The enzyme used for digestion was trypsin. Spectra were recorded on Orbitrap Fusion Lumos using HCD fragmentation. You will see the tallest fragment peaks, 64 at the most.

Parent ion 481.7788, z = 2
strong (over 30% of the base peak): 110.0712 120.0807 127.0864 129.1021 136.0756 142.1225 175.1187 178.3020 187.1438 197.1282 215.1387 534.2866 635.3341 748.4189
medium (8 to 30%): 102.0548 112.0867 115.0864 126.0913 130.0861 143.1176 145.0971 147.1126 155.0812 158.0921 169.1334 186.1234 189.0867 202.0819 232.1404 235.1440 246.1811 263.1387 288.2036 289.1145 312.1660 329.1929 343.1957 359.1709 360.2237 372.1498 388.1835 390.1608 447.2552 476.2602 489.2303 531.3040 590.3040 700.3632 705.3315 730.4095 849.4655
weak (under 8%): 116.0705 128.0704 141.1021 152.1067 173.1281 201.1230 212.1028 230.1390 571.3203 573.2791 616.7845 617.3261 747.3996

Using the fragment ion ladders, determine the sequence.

The uncharged mass of the precursor at m/z 481.7788 (2+) is 961.543 Da.

Start at 19.018 (water plus a proton) and follow the y series from the C-terminus:
y1 147.1126: +128.0948 = K
y2 246.1811: +99.0685 = V
y3 360.2237: +114.0426 = N
y4 447.2552: +87.0315 = S
y5 534.2866: +87.0314 = S
y6 635.3341: +101.0475 = T
y7 748.4189: +113.0848 = L/I
y8 849.4655: +101.0466 = T
MH+ exceeds the last y ion by 113.08, corresponding to L/I

This spectrum was matched to ITLTSSNVK, which has a computed mass of 961.544 Da. The masses do not tell L from I, so that choice is not read from the ladders.

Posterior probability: 0.99
Ions assigned:
129.1021	y1-H2O
130.0861	y1-NH3
147.1126	y1
187.1438	a2
197.1282	b2-H2O
215.1387	b2
246.1811	y2
289.1145	int SSN
343.1957	y3-NH3
360.2237	y3
388.1835	int SSNV
390.1608	int TSSN
447.2552	y4
534.2866	y5
617.3261	y6-H2O
635.3341	y6
730.4095	y7-H2O
748.4189	y7
849.4655	y8